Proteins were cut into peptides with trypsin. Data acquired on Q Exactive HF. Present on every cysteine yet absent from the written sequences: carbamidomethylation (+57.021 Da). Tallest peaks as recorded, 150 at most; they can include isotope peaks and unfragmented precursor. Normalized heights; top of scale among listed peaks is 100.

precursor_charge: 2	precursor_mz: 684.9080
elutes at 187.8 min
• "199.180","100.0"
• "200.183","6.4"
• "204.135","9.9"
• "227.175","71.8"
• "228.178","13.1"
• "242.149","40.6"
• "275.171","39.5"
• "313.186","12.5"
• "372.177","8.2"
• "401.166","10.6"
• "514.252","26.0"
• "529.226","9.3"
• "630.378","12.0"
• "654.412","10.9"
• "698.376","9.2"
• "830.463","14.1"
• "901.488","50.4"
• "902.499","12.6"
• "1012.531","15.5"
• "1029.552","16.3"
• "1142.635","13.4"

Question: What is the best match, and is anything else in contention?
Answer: LIIQAAEEIIAGK
Match probability: 99%

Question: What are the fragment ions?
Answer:
199.180 a2
200.183 a2 isotope
204.135 y2
227.175 b2
228.178 b2 isotope
242.149 int IQ
275.171 y3
313.186 int IQA
372.177 int EEI
401.166 int AAEE
630.378 y6
830.463 y8
901.488 y9
902.499 y9 isotope
1012.531 y10-NH3
1029.552 y10
1142.635 y11

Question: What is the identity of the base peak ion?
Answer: At m/z 199.180 the ion is a2, which denotes the first 2 residues (LI), charge 1+, minus CO.

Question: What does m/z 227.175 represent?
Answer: Peak at m/z 227.175, assigned b2: the first 2 residues (LI), charge 1+.